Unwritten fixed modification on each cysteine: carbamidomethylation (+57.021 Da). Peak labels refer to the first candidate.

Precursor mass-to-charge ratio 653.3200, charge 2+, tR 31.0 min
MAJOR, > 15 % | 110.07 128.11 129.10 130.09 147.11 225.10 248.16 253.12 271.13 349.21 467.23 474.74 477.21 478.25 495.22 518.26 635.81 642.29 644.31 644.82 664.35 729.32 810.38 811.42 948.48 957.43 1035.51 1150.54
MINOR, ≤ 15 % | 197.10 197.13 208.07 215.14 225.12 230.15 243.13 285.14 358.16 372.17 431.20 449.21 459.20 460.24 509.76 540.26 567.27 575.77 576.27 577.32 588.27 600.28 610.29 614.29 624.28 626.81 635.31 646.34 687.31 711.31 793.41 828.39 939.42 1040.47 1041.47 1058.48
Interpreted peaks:
  147.11 y1
  248.16 y2
  349.21 y3
  478.25 y4
  577.32 y5
  664.35 y6
  811.42 y7
  948.48 y8
  474.74 y8^2+
  1035.51 y9
  518.26 y9^2+
  1150.54 y10
  575.77 y10^2+
  271.13 b2
  358.16 b3
  495.22 b4
  642.29 b5
  729.32 b6
  828.39 b7
  957.43 b8
  1058.48 b9
  129.10 y1-H2O
  130.09 y1-NH3
  230.15 y2-H2O
  460.24 y4-H2O
  646.34 y6-H2O
  793.41 y7-H2O
  253.12 b2-H2O
  477.21 b4-H2O
  624.28 b5-H2O
  711.31 b6-H2O
  810.38 b7-H2O
  939.42 b8-H2O
  1040.47 b9-H2O
  128.11 a1
  243.13 a2
  467.23 a4
  614.29 a5
  644.31 p-H2O^2+
  197.10 int SH-CO
  225.10 int SH
  285.14 int HF
  372.17 int SHF
  459.20 int SHFS
  110.07 immonium H
  576.27 y10^2+ 13C
  644.82 p-H2O^2+ 13C
  1041.47 b9-H2O 13C
Putative peptide: [Acetyl]-IDSHFSVETTK
Assignment confidence: probable
PTMs: acetylation on the N-terminus | Chemical formula: C57H88N14O21 | Calculated monoisotopic mass: 1304.6248 Da | Intensity explained: 90% | Backbone bonds with an ion: 10 of 10 | Observed mass: 1304.625 Da | Order taken from the database: none

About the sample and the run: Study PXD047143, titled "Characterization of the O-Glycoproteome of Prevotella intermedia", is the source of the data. The origin of the sample is Prevotella intermedia ATCC 25611 = DSM 20706. Recorded for this sample: strain: ATCC 25611. Cleaved with trypsin. Note that the instrument was Orbitrap Fusion Lumos.